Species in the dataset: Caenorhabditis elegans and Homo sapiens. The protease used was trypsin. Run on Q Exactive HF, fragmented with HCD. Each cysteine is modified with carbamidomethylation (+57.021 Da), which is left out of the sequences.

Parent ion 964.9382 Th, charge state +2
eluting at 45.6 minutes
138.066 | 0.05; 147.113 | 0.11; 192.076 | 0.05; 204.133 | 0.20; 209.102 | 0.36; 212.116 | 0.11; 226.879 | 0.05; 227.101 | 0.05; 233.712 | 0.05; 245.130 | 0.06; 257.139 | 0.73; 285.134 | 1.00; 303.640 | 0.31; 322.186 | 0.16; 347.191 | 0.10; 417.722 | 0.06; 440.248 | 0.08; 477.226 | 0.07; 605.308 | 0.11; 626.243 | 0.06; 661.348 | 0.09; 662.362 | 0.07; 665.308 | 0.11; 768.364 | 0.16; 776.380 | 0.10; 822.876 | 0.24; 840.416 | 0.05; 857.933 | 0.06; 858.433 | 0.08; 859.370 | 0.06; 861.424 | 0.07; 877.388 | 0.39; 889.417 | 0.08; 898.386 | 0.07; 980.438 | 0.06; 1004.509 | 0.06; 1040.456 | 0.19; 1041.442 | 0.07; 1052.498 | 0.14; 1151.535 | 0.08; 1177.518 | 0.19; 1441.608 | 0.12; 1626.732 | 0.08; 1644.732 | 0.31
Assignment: HFPEAGIHYPDSTTGDGK
Reliability: 0.90
Modifications: none | Precursor error: -4.3 ppm | Matched intensity: 62% | Backbone bonds with an ion: 8 of 17 | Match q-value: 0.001 | Source protein: NADH dehydrogenase [ubiquinone] 1 alpha subcomplex subunit 10, mitochondrial (NDUFA10, O95299) | Species: Homo sapiens | Order not shown by the fragments: H1-F2, P3-I7, P10-D11, S12-T13, T14-D16
Identified fragments:
147.113 → y_1
204.133 → y_2
227.101 → internal PE
245.130 → internal FP
257.139 → a_2
285.134 → b_2
477.226 → y_5
665.308 → y_7
768.364 → b_14-H2O²⁺
822.876 → y_16²⁺
859.370 → y_9-H2O
877.388 → y_9
889.417 → b_8
1040.456 → y_10
1052.498 → b_9
1177.518 → y_11
1626.732 → y_16-H2O
1644.732 → y_16